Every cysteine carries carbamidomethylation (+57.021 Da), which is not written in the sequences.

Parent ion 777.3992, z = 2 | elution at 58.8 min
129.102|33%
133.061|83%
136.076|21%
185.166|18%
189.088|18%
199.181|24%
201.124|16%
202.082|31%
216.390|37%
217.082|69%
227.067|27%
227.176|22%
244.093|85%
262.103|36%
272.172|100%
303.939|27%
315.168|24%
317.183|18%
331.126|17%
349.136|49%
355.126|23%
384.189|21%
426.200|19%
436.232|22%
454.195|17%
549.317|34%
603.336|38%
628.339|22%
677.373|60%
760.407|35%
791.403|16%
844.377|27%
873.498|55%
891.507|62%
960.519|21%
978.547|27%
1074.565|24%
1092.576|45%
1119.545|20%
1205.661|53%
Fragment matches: 133.061 = y1, 189.088 = internal-SE-CO, 201.124 = internal-IS, 202.082 = internal-SN, 217.082 = internal-SE, 244.093 = y2-H2O, 262.103 = y2, 315.168 = internal-ISN, 331.126 = y3-H2O, 349.136 = y3, 436.232 = b4, 549.317 = b5, 603.336 = b11²⁺, 677.373 = b6, 760.407 = b7-H2O, 873.498 = b8-H2O, 891.507 = b8, 960.519 = b9-H2O, 978.547 = b9, 1074.565 = b10-H2O, 1092.576 = b10, 1205.661 = b11
Best match: AVQHLQTISNLSEN
Confidence in the match: confident, 99%
PTMs: none
Explained intensity: 65%
Cleavages seen: 9 of 13
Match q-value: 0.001
From protein: Protein phosphatase 1 regulatory subunit 1B (Ppp1r1b, Q60829)
Protein's organism: Mus musculus
Observed mass: 1552.784 Da
Cleavage: one end was not made by the enzyme
Order not shown by the fragments: A1-H4, T7-I8

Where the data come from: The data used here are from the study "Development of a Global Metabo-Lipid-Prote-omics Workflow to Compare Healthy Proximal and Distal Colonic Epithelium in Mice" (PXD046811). The sample derives from Mus musculus. Experimental condition: genotype: wild type; health: healthy. Peptides were generated by digestion with trypsin. For these measurements the instrument was Q Exactive HF-X and fragmentation was done by HCD.